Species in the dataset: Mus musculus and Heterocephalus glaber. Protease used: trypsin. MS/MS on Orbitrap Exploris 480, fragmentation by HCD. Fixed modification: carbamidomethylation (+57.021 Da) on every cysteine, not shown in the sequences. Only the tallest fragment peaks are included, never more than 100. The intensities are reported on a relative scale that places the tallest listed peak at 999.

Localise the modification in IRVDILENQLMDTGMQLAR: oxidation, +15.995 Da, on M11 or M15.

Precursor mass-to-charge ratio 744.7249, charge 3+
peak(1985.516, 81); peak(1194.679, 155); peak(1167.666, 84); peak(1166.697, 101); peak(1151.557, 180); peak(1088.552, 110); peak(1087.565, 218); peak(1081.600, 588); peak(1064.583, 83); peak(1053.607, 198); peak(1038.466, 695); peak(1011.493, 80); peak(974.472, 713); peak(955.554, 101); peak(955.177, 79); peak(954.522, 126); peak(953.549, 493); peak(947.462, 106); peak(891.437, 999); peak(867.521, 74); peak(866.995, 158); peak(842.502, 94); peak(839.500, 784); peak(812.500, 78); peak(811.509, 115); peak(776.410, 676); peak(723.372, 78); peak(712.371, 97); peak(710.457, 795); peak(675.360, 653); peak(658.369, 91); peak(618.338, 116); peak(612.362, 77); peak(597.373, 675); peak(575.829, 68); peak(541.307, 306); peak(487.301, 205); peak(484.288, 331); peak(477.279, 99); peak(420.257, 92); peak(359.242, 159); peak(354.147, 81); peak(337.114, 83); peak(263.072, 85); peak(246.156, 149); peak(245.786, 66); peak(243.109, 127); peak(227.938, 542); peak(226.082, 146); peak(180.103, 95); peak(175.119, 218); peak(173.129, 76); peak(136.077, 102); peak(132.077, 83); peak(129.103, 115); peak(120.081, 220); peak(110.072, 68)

IRVDILENQLM[+15.9949]DTGMQLAR, modified at M11. The modification must be on M11, not on M15, to fit y6 at 675.360, y7 at 776.410 and y8 at 891.437.

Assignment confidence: very high
Ions assigned: 175.119 y1; 243.109 int. NQ; 246.156 y2; 263.072 int. M[+15.9949]D; 359.242 y3; 420.257 b7^2; 477.279 b8^2; 484.288 b4; 487.301 y4; 541.307 b9^2; 597.373 b5; 618.338 y5; 675.360 y6; 710.457 b6; 776.410 y7; 811.509 a7; 839.500 b7; 891.437 y8; 953.549 b8; 974.472 y9-CH4SO; 1038.466 y9; 1053.607 a9; 1064.583 b9-NH3; 1081.600 b9; 1087.565 y10-CH4SO; 1151.557 y10; 1166.697 a10; 1194.679 b10